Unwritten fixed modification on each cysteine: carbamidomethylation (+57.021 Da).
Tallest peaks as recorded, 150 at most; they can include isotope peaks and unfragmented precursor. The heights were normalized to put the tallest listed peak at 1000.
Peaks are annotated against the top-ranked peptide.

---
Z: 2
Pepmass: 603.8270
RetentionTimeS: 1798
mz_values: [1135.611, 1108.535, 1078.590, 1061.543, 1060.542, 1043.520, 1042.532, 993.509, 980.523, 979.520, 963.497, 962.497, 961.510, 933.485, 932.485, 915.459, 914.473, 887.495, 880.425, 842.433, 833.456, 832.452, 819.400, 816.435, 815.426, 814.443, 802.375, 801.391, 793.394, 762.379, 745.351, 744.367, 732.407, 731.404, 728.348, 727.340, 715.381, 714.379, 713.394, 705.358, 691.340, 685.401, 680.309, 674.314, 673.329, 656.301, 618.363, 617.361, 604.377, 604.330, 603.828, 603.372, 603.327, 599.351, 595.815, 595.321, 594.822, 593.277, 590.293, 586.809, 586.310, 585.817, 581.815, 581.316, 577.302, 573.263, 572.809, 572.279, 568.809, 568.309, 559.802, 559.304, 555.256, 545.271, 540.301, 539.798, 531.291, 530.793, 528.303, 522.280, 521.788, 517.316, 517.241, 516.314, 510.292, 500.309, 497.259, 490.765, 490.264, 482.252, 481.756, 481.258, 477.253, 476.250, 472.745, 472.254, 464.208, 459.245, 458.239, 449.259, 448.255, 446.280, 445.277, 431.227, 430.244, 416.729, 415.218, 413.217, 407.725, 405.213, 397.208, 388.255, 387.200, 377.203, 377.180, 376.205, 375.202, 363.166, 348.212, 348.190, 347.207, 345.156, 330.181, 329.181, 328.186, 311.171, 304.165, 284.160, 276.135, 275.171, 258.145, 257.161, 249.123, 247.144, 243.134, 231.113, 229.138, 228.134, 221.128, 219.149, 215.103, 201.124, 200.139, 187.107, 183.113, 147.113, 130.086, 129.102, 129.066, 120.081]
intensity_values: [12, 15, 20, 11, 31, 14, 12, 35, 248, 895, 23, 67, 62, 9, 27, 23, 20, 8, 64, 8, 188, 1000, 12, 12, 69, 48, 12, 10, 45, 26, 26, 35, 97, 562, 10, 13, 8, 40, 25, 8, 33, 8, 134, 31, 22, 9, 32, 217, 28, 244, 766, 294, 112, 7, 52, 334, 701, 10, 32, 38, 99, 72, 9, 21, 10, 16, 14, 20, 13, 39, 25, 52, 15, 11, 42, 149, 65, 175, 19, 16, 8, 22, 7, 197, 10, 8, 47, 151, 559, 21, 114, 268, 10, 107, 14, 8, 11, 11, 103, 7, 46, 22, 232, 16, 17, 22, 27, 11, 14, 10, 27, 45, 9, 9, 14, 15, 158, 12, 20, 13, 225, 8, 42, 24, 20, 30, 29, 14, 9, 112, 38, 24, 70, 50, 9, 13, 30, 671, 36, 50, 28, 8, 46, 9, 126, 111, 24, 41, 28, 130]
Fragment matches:
y1 147.113
y2 275.171
y3 388.255
y4 445.277
y5 516.314
y6 617.361
y7 731.404
y8 832.452
y8++ 416.729
y9 979.520
y9++ 490.264
y10 1078.590
y10++ 539.798
y11 1135.611
y11++ 568.309
b2 129.066
b3 228.134
b4 375.202
b5 476.250
b6 590.293
b7 691.340
b8 762.379
b9 819.400
b10 932.485
b11 1060.542
y1-H2O 129.102
y1-NH3 130.086
y2-H2O 257.161
y2-NH3 258.145
y6-H2O 599.351
y7-H2O 713.394
y7-NH3 714.379
y8-H2O 814.443
y8-NH3 815.426
y8-H2O++ 407.725
y9-H2O 961.510
y9-NH3 962.497
y9-H2O++ 481.258
y10-H2O++ 530.793
y11-H2O++ 559.304
b5-H2O 458.239
b6-H2O 572.279
b6-NH3 573.263
b7-H2O 673.329
b7-NH3 674.314
b8-H2O 744.367
b8-NH3 745.351
b9-H2O 801.391
b9-NH3 802.375
b10-H2O 914.473
b10-NH3 915.459
b11-H2O 1042.532
b11-NH3 1043.520
a3 200.139
a4 347.207
a5 448.255
precursor-H2O++ 594.822
precursor++ 603.828
internal-VF-CO 219.149
internal-FT-CO 221.128
internal-FT-H2O 231.113
internal-VF 247.144
internal-FT 249.123
internal-GVF 304.165
internal-VFT-H2O 330.181
internal-FTN-H2O 345.156
internal-VFT 348.190
internal-FTN 363.166
internal-GVFT 405.213
imm F 120.081
b3 iso1 229.138
a4 iso1 348.212
b4 iso1 376.205
y4 iso1 446.280
a5 iso1 449.259
b5-H2O iso1 459.245
b5 iso1 477.253
y9-H2O++ iso1 481.756
y9-H2O++ iso2 482.252
y9++ iso1 490.765
y5 iso1 517.316
y10-H2O++ iso1 531.291
y10++ iso1 540.301
y11-H2O++ iso1 559.802
y11++ iso1 568.809
precursor-H2O++ iso1 595.321
precursor++ iso1 604.330
y6 iso1 618.363
y7-NH3 iso1 715.381
y7 iso1 732.407
y8-NH3 iso1 816.435
y8 iso1 833.456
b10 iso1 933.485
y9-NH3 iso1 963.497
y9 iso1 980.523
b11 iso1 1061.543
Top hit: AGVFTNTAGLQK - 0.99
Elemental formula: C53H87N15O17; Theoretical neutral mass: 1205.6404 Da; Precursor mass error: -0.8 ppm; Bonds covered: 11 of 11

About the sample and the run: Ions fragmented via HCD. Sample: chemically synthesised peptides.